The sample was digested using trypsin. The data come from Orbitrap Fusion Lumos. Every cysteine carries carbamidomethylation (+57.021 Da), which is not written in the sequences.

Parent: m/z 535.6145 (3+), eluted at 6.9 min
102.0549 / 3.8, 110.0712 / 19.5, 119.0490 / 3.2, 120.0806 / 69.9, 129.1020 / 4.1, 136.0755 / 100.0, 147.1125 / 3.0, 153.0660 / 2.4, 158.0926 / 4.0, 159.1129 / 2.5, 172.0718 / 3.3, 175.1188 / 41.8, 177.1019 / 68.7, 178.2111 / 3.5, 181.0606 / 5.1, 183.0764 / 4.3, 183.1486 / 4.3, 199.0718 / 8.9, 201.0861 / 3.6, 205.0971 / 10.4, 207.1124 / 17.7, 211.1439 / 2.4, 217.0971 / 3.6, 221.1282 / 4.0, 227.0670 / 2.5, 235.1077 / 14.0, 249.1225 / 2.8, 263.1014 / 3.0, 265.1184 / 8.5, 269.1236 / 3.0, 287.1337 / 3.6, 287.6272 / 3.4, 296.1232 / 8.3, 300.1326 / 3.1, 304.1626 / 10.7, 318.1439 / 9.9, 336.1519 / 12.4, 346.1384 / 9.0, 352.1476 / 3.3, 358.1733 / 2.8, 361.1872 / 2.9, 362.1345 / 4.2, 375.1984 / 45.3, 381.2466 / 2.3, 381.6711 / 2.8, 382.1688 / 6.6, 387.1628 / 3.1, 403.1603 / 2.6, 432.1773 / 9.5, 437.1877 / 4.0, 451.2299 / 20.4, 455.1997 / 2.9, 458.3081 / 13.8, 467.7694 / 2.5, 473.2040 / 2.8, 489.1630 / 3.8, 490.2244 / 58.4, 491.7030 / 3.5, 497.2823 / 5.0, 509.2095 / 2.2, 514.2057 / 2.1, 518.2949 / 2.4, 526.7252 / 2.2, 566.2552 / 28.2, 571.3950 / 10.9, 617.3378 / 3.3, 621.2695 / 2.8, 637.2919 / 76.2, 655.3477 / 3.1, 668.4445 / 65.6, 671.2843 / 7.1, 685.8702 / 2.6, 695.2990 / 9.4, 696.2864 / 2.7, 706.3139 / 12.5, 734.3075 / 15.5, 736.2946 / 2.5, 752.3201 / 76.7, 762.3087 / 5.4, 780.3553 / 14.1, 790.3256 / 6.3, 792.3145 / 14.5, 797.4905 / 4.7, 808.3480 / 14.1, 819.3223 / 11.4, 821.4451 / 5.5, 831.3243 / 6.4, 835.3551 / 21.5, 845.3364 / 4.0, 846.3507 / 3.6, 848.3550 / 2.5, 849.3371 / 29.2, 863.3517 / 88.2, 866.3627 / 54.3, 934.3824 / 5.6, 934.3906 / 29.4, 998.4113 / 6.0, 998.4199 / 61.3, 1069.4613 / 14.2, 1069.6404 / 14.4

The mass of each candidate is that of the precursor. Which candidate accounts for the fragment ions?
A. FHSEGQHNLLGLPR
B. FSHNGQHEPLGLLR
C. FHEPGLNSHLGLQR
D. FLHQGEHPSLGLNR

Best fit: B

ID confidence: 99%
Peak labels:
102.0549: imm(E)
110.0712: imm(H)
120.0806: imm(F)
158.0926: y1-NH3
175.1188: y1
207.1124: a2
217.0971: b2-H2O
235.1077: b2
300.1326: int. NGQ
336.1519: b6++
381.2466: int. PLGL
437.1877: int. HNGQ
458.3081: y4
467.7694: y8++
509.2095: b9-NH3++
571.3950: y5
617.3378: y11++
668.4445: y6
671.2843: b6
685.8702: y12++
780.3553: a7
790.3256: b7-H2O
797.4905: y7
808.3480: b7